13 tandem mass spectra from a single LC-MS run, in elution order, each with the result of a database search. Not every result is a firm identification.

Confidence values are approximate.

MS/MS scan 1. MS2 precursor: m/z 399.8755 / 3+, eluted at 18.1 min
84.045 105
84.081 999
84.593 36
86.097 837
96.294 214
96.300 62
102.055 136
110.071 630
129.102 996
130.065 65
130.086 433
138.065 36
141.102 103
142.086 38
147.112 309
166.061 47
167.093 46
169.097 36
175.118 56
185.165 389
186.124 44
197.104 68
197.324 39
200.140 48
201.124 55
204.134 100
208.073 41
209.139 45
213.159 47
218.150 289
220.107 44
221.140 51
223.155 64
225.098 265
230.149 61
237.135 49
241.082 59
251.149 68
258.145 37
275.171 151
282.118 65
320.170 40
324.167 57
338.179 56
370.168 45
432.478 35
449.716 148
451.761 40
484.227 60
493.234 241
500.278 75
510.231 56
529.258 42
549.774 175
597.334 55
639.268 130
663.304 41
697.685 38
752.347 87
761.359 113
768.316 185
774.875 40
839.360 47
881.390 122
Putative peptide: VISHVE[Carbamidomethyl]EEAK, very low / VISHVEE[Carbamidomethyl]EAK, very low / VISHVEEE[Carbamidomethyl]AK, very low / VISH[Carbamidomethyl]VEEEAK, very low
Same sequence; the site is what is uncertain.
Observed mass: 1196.605 Da
Ions assigned for the leading candidate:
m/z 84.045: imm(E-H2O)
m/z 84.081: imm(K-NH3)
m/z 86.097: imm(L/I)
m/z 102.055: imm(E)
m/z 110.071: imm(H)
m/z 129.102: y1-H2O
m/z 130.086: y1-NH3
m/z 147.112: y1
m/z 185.165: a2
m/z 197.104: int(SH-CO)
m/z 200.140: y2-H2O
m/z 201.124: y2-NH3
m/z 209.139: int(HV-CO)
m/z 213.159: b2
m/z 218.150: y2
m/z 225.098: int(SH)
m/z 237.135: int(HV)
m/z 320.170: int(ISH-H2O)
m/z 324.167: int(SHV)
m/z 338.179: int(ISH)
m/z 449.716: y7 2+
m/z 484.227: y8-H2O 2+
m/z 493.234: y8 2+
m/z 510.231: int(SHVE[Carbamidomethyl])
m/z 549.774: y9 2+
m/z 761.359: y6
m/z 881.390: y7-NH3

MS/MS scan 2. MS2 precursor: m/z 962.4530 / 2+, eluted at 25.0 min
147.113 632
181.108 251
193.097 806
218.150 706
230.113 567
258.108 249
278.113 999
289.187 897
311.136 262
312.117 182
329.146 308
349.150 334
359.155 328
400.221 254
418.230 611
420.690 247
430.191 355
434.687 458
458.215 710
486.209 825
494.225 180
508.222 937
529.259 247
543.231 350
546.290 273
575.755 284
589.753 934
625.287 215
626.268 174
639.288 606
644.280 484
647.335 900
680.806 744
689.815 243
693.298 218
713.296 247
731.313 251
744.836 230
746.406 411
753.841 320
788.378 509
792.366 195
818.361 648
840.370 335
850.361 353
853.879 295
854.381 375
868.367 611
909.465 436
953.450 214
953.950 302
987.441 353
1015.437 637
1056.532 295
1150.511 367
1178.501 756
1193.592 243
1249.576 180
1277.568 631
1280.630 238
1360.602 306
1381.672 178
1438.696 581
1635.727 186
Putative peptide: [Carbamidomethyl]-YGAHGTSHFYVTQEAAK, medium
Observed mass: 1922.891 Da
Ions assigned:
m/z 147.113: y1
m/z 193.097: a1
m/z 218.150: y2
m/z 230.113: int(TQ)
m/z 258.108: int(QE)
m/z 278.113: b2
m/z 289.187: y3
m/z 311.136: int(FY)
m/z 329.146: int(QEA)
m/z 349.150: b3
m/z 359.155: int(TQE)
m/z 400.221: y4-H2O
m/z 418.230: y4
m/z 430.191: int(TQEA)
m/z 434.687: b8 2+
m/z 458.215: a4
m/z 486.209: b4
m/z 508.222: b9 2+
m/z 529.259: y5-NH3
m/z 543.231: b5
m/z 546.290: y5
m/z 589.753: b10 2+
m/z 626.268: b6-H2O
m/z 639.288: b11 2+
m/z 644.280: b6
m/z 647.335: y6
m/z 680.806: b12-H2O 2+
m/z 689.815: b12 2+
m/z 713.296: b7-H2O
m/z 731.313: b7
m/z 744.836: b13-H2O 2+
m/z 746.406: y7
m/z 753.841: b13 2+
m/z 788.378: y14 2+
m/z 818.361: b14 2+
m/z 840.370: a8
m/z 850.361: b8-H2O
m/z 853.879: b15 2+
m/z 854.381: b15 2+ 13C
m/z 868.367: b8
m/z 909.465: y8
m/z 953.450: parent-H2O 2+
m/z 953.950: parent-H2O 2+ 13C
m/z 987.441: a9
m/z 1015.437: b9
m/z 1056.532: y9
m/z 1150.511: a10
m/z 1178.501: b10
m/z 1193.592: y10
m/z 1249.576: a11
m/z 1277.568: b11
m/z 1280.630: y11
m/z 1360.602: b12-H2O
m/z 1381.672: y12
m/z 1438.696: y13
m/z 1635.727: b14

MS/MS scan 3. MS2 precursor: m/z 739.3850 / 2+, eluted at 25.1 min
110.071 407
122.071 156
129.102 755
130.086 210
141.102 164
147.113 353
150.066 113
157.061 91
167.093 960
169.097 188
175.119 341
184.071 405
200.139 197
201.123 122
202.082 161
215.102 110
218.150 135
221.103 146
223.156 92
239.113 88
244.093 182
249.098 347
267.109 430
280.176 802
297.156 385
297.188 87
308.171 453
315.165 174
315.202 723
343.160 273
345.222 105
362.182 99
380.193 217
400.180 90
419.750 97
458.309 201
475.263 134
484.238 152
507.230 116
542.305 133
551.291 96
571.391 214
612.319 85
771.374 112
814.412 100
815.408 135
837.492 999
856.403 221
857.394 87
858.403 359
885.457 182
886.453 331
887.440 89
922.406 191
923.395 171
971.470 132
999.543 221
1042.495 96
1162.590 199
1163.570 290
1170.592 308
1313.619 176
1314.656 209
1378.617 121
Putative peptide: [Carbamidomethyl]-HIKDEPASLDPAK, low / H[Carbamidomethyl]IKDEPASLDPAK, very low
Same sequence; the site is what is uncertain.
Observed mass: 1476.755 Da
Ions assigned for the leading candidate:
m/z 110.071: imm(H)
m/z 129.102: y1-H2O
m/z 130.086: y1-NH3
m/z 147.113: y1
m/z 167.093: a1
m/z 200.139: y2-H2O
m/z 201.123: y2-NH3
m/z 218.150: y2
m/z 280.176: a2
m/z 308.171: b2
m/z 315.202: y3
m/z 380.193: b6-H2O 2+
m/z 484.238: int(PASLD)
m/z 551.291: b4
m/z 1042.495: y10
m/z 1163.570: b10
m/z 1170.592: y11

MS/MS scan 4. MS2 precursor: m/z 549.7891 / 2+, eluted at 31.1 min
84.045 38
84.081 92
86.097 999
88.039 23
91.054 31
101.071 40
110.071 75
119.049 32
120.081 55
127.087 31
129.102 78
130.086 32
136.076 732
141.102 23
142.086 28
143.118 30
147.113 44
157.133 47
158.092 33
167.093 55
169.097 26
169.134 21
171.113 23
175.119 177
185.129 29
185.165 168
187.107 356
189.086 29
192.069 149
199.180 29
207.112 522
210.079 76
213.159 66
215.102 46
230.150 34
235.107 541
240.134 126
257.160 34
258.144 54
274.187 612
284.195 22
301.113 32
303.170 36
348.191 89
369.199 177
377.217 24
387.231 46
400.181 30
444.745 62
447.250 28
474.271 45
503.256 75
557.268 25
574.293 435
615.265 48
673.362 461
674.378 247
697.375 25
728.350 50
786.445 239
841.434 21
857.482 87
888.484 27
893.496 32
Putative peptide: GSLLIMDH[Carbamidomethyl]R, medium
Observed mass: 1097.564 Da
Ions assigned:
m/z 86.097: imm(L/I)
m/z 88.039: imm(D)
m/z 110.071: imm(H)
m/z 158.092: y1-NH3
m/z 175.119: y1
m/z 230.150: a3
m/z 240.134: b3-H2O
m/z 258.144: b3
m/z 369.199: y2
m/z 615.265: y4
m/z 728.350: y5
m/z 841.434: y6

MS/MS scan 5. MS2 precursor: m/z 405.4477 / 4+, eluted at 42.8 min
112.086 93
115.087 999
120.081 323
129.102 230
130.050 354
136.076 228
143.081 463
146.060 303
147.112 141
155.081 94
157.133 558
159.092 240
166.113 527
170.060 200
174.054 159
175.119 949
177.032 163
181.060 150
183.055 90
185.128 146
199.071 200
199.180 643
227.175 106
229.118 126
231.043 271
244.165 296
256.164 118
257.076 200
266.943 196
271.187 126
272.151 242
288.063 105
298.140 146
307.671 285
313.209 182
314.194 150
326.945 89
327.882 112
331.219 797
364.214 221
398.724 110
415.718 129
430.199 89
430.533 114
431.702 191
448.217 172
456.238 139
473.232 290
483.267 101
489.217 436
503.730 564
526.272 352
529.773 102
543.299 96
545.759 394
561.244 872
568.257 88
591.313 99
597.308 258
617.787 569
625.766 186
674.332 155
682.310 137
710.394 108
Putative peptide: AALIDC[Glutathione]LAPDRR, medium
Observed mass: 1617.762 Da
Ions assigned:
m/z 112.086: imm(R-NH3)
m/z 115.087: a2
m/z 143.081: b2
m/z 166.113: y2 2+
m/z 175.119: y1
m/z 256.164: b3
m/z 272.151: y4 2+
m/z 307.671: y5 2+
m/z 313.209: y2-H2O
m/z 314.194: y2-NH3
m/z 331.219: y2
m/z 364.214: y6 2+
m/z 526.272: y4-NH3
m/z 543.299: y4
m/z 568.257: y7 2+
m/z 597.308: y5-NH3
m/z 625.766: y8 2+
m/z 682.310: y9 2+
m/z 710.394: y6-NH3

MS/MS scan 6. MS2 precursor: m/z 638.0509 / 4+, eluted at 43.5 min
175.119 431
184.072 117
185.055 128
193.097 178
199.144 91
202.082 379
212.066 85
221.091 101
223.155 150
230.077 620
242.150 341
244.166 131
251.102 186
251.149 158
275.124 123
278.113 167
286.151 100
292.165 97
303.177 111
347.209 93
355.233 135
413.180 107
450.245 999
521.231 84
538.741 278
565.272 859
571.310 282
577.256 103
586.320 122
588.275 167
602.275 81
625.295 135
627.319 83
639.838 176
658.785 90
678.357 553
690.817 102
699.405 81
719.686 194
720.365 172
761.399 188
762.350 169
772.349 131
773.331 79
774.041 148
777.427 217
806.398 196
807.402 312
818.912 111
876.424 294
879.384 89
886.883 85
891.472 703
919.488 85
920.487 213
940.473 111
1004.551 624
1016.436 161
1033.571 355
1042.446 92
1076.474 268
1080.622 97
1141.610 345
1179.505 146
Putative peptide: [Carbamidomethyl]-GDYGGYKDDSGVHHLNVLDFQR, medium
Observed mass: 2548.174 Da
Ions assigned:
m/z 175.119: y1
m/z 193.097: int(YG-CO)
m/z 202.082: a2
m/z 212.066: b2-H2O
m/z 221.091: int(YG)
m/z 223.155: int(HL-CO)
m/z 230.077: b2
m/z 251.149: int(HL)
m/z 275.124: int(HH)
m/z 278.113: int(YGG)
m/z 286.151: y2-NH3
m/z 292.165: int(YK)
m/z 303.177: y2
m/z 450.245: y3
m/z 565.272: y4
m/z 571.310: y9 2+
m/z 627.319: y16 3+
m/z 639.838: y10 2+
m/z 678.357: y5
m/z 719.686: y19 3+
m/z 761.399: y13 2+
m/z 774.041: y20 3+
m/z 777.427: y6
m/z 818.912: y14 2+
m/z 876.424: y15 2+
m/z 886.883: b16 2+
m/z 891.472: y7
m/z 940.473: y16 2+
m/z 1004.551: y8
m/z 1141.610: y9

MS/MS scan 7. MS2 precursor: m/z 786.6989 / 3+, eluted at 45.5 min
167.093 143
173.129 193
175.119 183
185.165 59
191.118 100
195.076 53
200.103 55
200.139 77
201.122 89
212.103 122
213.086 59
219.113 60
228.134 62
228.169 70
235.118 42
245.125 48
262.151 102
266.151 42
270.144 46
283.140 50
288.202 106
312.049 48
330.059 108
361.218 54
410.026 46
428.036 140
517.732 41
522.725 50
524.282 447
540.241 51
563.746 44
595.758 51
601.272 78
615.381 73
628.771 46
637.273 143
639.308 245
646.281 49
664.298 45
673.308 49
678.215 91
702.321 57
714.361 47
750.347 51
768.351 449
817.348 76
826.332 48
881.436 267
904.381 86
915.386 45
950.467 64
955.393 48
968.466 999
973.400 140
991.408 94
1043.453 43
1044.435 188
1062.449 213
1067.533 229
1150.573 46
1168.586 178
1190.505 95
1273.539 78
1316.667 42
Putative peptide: FASTH[Carbamidomethyl]TDSSAQTVSLEDYVSR, medium / [Carbamidomethyl]-FASTHTDSSAQTVSLEDYVSR, very low
Same sequence; the site is what is uncertain.
Observed mass: 2357.075 Da
Ions assigned for the leading candidate:
m/z 173.129: int(TV-CO)
m/z 175.119: y1
m/z 191.118: a2
m/z 200.103: int(AQ)
m/z 201.122: int(TV)
m/z 219.113: b2
m/z 245.125: y2-NH3
m/z 262.151: y2
m/z 361.218: y3
m/z 522.725: b10-H2O 2+
m/z 524.282: y4
m/z 595.758: b11 2+
m/z 601.272: b5
m/z 637.273: b12-H2O 2+
m/z 639.308: y5
m/z 646.281: b12 2+
m/z 702.321: b6
m/z 750.347: y6-H2O
m/z 768.351: y6
m/z 817.348: b7
m/z 881.436: y7
m/z 904.381: b8
m/z 968.466: y8
m/z 973.400: b9-H2O
m/z 991.408: b9
m/z 1044.435: b10-H2O
m/z 1062.449: b10
m/z 1067.533: y9
m/z 1150.573: y10-H2O
m/z 1168.586: y10
m/z 1190.505: b11
m/z 1273.539: b12-H2O

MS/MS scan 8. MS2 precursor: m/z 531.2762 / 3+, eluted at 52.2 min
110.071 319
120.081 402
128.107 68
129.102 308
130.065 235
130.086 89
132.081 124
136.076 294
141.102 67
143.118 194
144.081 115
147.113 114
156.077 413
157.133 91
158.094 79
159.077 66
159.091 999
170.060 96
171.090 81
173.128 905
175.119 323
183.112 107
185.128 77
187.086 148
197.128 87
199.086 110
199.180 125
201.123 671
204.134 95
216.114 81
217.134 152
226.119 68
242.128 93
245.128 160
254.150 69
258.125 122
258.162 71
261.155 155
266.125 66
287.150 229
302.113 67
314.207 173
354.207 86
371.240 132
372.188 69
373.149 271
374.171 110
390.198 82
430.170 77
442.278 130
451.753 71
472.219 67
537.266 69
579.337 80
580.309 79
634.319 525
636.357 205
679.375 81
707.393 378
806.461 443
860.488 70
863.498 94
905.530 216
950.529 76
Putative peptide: [Carbamidomethyl]-AWDAWVVAGHAPVR, very low / AWD[Carbamidomethyl]AWVVAGHAPVR, very low
Same sequence; the site is what is uncertain.
Observed mass: 1590.807 Da
Ions assigned for the leading candidate:
m/z 110.071: imm(H)
m/z 158.094: y1-NH3
m/z 159.091: imm(W)
m/z 175.119: y1
m/z 266.125: int(AGH)
m/z 287.150: a2
m/z 371.240: y3
m/z 373.149: int(WDA)
m/z 430.170: b3
m/z 442.278: y4
m/z 472.219: int(DAWV)
m/z 579.337: y5
m/z 636.357: y6
m/z 707.393: y7
m/z 806.461: y8
m/z 905.530: y9

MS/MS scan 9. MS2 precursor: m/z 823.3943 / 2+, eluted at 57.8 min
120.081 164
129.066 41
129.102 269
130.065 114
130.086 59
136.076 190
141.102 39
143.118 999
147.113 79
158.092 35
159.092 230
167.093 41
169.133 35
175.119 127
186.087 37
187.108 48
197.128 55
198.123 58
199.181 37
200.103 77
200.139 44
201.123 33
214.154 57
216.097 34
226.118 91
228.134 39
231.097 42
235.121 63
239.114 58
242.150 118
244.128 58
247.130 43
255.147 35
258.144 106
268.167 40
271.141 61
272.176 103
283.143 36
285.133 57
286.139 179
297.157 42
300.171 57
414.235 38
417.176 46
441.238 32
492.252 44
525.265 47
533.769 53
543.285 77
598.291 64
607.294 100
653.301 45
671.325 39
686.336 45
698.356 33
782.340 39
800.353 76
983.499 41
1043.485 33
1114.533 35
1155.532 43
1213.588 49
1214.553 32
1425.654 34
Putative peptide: [Carbamidomethyl]-IDKEGVFHTEWLD, medium
Observed mass: 1644.774 Da
Ions assigned:
m/z 120.081: imm(F)
m/z 143.118: a1
m/z 159.092: imm(W)
m/z 231.097: int(TE)
m/z 239.114: int(HT)
m/z 244.128: int(DK)
m/z 247.130: y2
m/z 258.144: a2
m/z 272.176: int(WL-CO)
m/z 285.133: int(FH)
m/z 286.139: b2
m/z 300.171: int(WL)
m/z 414.235: b3
m/z 417.176: int(TEW)
m/z 492.252: b8 2+
m/z 525.265: b4-H2O
m/z 533.769: b9-H2O 2+
m/z 543.285: b4
m/z 598.291: b10-H2O 2+
m/z 607.294: b10 2+
m/z 782.340: y6-H2O
m/z 800.353: y6
m/z 983.499: b8
m/z 1213.588: b10
m/z 1214.553: y10-H2O

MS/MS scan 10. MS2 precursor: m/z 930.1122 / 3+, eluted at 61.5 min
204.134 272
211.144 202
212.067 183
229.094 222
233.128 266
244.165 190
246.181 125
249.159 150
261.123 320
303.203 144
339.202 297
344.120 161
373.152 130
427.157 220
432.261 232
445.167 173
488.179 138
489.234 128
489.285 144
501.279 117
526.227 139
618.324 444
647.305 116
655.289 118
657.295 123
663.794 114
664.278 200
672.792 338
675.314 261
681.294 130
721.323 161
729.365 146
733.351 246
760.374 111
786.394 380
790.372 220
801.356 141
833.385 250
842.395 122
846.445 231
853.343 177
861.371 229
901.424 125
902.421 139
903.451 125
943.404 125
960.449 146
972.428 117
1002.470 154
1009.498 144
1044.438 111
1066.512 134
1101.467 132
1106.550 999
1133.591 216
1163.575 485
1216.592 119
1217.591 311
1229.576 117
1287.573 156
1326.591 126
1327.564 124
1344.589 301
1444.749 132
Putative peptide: NNDTVHDFTK[Carbamidomethyl]DPIQPYIDGEWVK, very low / NNDTVHDFTKD[Carbamidomethyl]PIQPYIDGEWVK, very low / NNDTVH[Carbamidomethyl]DFTKDPIQPYIDGEWVK, very low / NNDTVHD[Carbamidomethyl]FTKDPIQPYIDGEWVK, very low
Same sequence; the site is what is uncertain.
Observed mass: 2787.315 Da
Ions assigned for the leading candidate:
m/z 211.144: int(PI)
m/z 212.067: b2-NH3
m/z 229.094: b2
m/z 233.128: int(PY-CO)
m/z 246.181: y2
m/z 261.123: int(PY)
m/z 339.202: int(PIQ)
m/z 344.120: b3
m/z 373.152: int(GEW)
m/z 427.157: b4-H2O
m/z 432.261: y3
m/z 445.167: b4
m/z 488.179: int(DGEW)
m/z 489.234: int(PYID)
m/z 526.227: b5-H2O
m/z 618.324: y5
m/z 663.794: b11-H2O 2+
m/z 672.792: b11 2+
m/z 681.294: b6
m/z 721.323: b12 2+
m/z 733.351: y6
m/z 833.385: b14-NH3 2+
m/z 846.445: y7
m/z 1009.498: y8
m/z 1044.438: b9
m/z 1106.550: y9
m/z 1163.575: y19-H2O 2+
m/z 1216.592: y10-H2O
m/z 1217.591: y10-NH3
m/z 1327.564: b11-NH3
m/z 1344.589: b11
m/z 1444.749: y12

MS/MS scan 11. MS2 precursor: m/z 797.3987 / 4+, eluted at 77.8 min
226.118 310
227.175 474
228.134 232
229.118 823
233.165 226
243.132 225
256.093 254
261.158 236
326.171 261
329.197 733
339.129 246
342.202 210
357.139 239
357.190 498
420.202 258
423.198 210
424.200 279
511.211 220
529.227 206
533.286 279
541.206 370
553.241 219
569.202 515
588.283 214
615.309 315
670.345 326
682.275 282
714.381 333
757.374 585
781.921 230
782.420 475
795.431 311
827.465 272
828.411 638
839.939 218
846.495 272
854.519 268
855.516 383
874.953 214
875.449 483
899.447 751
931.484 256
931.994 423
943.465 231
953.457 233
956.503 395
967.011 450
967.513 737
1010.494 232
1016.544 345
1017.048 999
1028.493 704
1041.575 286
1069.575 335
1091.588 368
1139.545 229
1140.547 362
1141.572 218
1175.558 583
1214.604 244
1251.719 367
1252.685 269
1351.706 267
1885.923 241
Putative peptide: N[Deamidated]GTTTALVFGTVHPQSVDALFEAASHINMR with an M+1 precursor, fairly high
Intensity explained: 26% | Observed mass: 3185.566 Da (M+1 peak)
Ions assigned:
m/z 256.093: b3-H2O
m/z 357.139: b4-H2O
m/z 420.202: y3
m/z 529.227: b6-H2O
m/z 533.286: y4
m/z 588.283: y10 2+
m/z 670.345: y5
m/z 757.374: y6
m/z 828.411: y7
m/z 899.447: y8
m/z 943.465: y17 2+
m/z 1028.493: y9
m/z 1140.547: y21 2+
m/z 1175.558: y10
m/z 1885.923: y17

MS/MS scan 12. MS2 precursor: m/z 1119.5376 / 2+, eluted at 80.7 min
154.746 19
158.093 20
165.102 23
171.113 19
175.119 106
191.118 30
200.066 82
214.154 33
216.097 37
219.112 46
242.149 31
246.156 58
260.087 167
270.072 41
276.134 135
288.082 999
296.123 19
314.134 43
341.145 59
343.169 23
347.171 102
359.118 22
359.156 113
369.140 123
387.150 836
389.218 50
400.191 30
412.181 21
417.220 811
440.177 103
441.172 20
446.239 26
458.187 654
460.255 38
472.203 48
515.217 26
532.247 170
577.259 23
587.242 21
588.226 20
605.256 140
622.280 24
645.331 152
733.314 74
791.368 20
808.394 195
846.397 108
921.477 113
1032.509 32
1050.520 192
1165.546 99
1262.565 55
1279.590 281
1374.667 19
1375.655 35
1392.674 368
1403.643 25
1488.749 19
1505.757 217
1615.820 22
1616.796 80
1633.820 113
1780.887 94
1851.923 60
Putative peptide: [Carbamidomethyl]-DDVAFQIINDELYLDGNAR, low / DD[Carbamidomethyl]VAFQIINDELYLDGNAR, very low / D[Carbamidomethyl]DVAFQIINDELYLDGNAR, very low
Same sequence; the site is what is uncertain.
Observed mass: 2237.061 Da
Ions assigned for the leading candidate:
m/z 158.093: y1-NH3
m/z 171.113: int(VA)
m/z 175.119: y1
m/z 191.118: int(AF-CO)
m/z 214.154: int(QI-CO)
m/z 219.112: int(AF)
m/z 242.149: int(QI)
m/z 246.156: y2
m/z 260.087: a2
m/z 270.072: b2-H2O
m/z 276.134: int(FQ)
m/z 288.082: b2
m/z 343.169: y3-NH3
m/z 347.171: int(AFQ)
m/z 359.118: int(NDE)
m/z 359.156: a3
m/z 369.140: b3-H2O
m/z 387.150: b3
m/z 389.218: int(FQI)
m/z 400.191: y4-NH3
m/z 417.220: y4
m/z 440.177: b4-H2O
m/z 446.239: int(VAFQ)
m/z 458.187: b4
m/z 460.255: int(AFQI)
m/z 472.203: int(INDE)
m/z 515.217: y5-NH3
m/z 532.247: y5
m/z 577.259: a5
m/z 587.242: b5-H2O
m/z 605.256: b5
m/z 645.331: y6
m/z 733.314: b6
m/z 791.368: y7-NH3
m/z 808.394: y7
m/z 846.397: b7
m/z 921.477: y8
m/z 1032.509: y9-H2O
m/z 1050.520: y9
m/z 1165.546: y10
m/z 1262.565: y11-NH3
m/z 1279.590: y11
m/z 1374.667: y12-H2O
m/z 1375.655: y12-NH3
m/z 1392.674: y12
m/z 1505.757: y13
m/z 1616.796: y14-NH3
m/z 1633.820: y14
m/z 1780.887: y15
m/z 1851.923: y16

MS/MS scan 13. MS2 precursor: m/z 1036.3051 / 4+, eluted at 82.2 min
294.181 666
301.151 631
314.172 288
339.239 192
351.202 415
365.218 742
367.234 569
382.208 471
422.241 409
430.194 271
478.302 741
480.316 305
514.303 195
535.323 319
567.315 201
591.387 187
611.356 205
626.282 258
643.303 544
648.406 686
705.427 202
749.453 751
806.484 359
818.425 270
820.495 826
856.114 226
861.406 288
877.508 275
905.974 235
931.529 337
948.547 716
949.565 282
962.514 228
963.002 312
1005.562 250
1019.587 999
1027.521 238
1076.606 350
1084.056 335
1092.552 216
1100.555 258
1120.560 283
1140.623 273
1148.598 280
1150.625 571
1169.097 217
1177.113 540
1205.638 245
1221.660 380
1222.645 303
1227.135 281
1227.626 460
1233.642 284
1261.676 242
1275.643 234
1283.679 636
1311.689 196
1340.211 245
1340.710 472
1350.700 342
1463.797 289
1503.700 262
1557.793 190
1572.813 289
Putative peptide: NVSVNEPFFQGH[Carbamidomethyl]FPGKPIFPGVLILEAMAQATGILAFK, low / NVSVNEPFFQGHFPGK[Carbamidomethyl]PIFPGVLILEAMAQATGILAFK, very low
Same sequence; the site is what is uncertain.
Observed mass: 4141.191 Da
Ions assigned for the leading candidate:
m/z 294.181: y2
m/z 301.151: b3
m/z 314.172: int(LEA)
m/z 339.239: int(KPI)
m/z 365.218: y3
m/z 367.234: int(PGVL)
m/z 382.208: b4-H2O
m/z 430.194: int(SVNE)
m/z 478.302: y4
m/z 480.316: int(PGVLI)
m/z 567.315: y11-NH3 2+
m/z 591.387: y5
m/z 611.356: int(PIFPGV)
m/z 626.282: b6-NH3
m/z 643.303: b6
m/z 648.406: y6
m/z 749.453: y7
m/z 818.425: b22 3+
m/z 820.495: y8
m/z 856.114: b23 3+
m/z 931.529: y9-NH3
m/z 948.547: y9
m/z 1019.587: y10
m/z 1100.555: b19 2+
m/z 1150.625: y11
m/z 1169.097: b21-NH3 2+
m/z 1221.660: y12
m/z 1227.135: b22 2+
m/z 1227.626: b22 2+ 13C
m/z 1283.679: b23 2+
m/z 1340.211: b24 2+
m/z 1340.710: b24 2+ 13C
m/z 1350.700: y13
m/z 1463.797: y14

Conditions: The biological source of the sample is Escherichia coli. For digestion, trypsin was used. Mass spectrometer: Q Exactive. Fragmentation method: HCD.